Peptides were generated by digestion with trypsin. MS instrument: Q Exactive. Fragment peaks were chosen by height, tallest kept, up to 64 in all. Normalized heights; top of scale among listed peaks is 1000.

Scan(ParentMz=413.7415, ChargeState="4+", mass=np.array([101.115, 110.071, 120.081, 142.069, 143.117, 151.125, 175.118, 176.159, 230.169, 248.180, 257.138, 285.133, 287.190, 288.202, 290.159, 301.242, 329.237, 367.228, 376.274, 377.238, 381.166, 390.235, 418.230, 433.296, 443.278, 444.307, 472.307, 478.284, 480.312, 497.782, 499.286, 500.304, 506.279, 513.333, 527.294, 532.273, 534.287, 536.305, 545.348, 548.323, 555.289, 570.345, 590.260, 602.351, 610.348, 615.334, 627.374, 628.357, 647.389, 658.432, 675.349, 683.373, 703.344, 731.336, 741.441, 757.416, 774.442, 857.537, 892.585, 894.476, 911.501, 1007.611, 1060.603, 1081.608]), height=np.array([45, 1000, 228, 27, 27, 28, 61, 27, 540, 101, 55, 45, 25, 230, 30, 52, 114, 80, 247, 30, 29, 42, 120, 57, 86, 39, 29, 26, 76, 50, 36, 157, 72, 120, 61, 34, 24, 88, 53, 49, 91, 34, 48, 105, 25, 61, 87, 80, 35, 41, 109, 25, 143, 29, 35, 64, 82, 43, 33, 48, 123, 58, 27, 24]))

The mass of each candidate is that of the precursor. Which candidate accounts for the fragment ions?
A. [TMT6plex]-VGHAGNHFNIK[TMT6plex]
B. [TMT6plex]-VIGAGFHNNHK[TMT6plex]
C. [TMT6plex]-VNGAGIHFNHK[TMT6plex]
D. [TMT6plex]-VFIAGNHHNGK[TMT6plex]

The answer is C, [TMT6plex]-VNGAGIHFNHK[TMT6plex]. Series b and y, matched ions: 2 for A, 4 for B, 11 for C and 4 for D.

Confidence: 99%
Fragment matches:
* 376.274 = y1
* 513.333 = y2
* 627.374 = y3
* 774.442 = y4
* 911.501 = y5
* 1081.608 = y7
* 329.237 = b1
* 443.278 = b2
* 500.304 = b3
* 628.357 = b5
* 741.441 = b6
* 757.416 = y4-NH3
* 894.476 = y5-NH3
* 610.348 = b5-H2O
* 301.242 = a1
* 472.307 = a3
* 257.138 = int. HF-CO
* 285.133 = int. HF
* 110.071 = imm(H)
* 120.081 = imm(F)
* 230.169 = whole tag